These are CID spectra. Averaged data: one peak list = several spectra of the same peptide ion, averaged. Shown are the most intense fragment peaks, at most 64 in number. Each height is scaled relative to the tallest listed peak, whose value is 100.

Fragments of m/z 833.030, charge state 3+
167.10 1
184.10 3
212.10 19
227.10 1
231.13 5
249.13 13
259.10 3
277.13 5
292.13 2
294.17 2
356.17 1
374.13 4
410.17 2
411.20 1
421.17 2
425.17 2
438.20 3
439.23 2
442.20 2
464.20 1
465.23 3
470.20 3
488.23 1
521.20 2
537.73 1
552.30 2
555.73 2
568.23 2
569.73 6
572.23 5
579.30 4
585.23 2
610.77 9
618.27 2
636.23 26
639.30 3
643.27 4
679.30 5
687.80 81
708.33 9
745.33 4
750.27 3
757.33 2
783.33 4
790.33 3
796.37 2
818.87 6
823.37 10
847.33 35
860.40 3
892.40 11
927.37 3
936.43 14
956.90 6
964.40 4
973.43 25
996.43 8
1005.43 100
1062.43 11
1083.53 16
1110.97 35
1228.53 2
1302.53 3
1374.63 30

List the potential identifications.
EFPNPEM[Oxidation]FDPGHFLDENGNFK (very strong)

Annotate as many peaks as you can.
212.10 [int(PN)]; 227.10 [int(PE)]; 249.13 [a2]; 259.10 [b2-H2O]; 292.13 [int(PGH)]; 356.17 [b3-H2O]; 374.13 [int(PEM[Oxidation])]; 438.20 [int(PNPE)]; 465.23 [y4]; 470.20 [b4-H2O]; 488.23 [b4]; 521.20 [int(PEM[Oxidation]F)]; 568.23 [b5-NH3]; 579.30 [y5]; 585.23 [int(PNPEM[Oxidation])]; 610.77 [y10(2+)]; 636.23 [int(PEM[Oxidation]FD)]; 639.30 [y11(2+)]; 679.30 [y12-NH3(2+)]; 687.80 [y12(2+)]; 708.33 [y6]; 745.33 [y13(2+)]; 818.87 [y14(2+)]; 823.37 [y7]; 892.40 [y15(2+)]; 936.43 [y8]; 956.90 [y16(2+)]; 973.43 [y17-CH4SO(2+)]; 996.43 [y17-H2O(2+)]; 1005.43 [y17(2+)]; 1062.43 [y18(2+)]; 1083.53 [y9]; 1110.97 [y19(2+)]; 1374.63 [y12]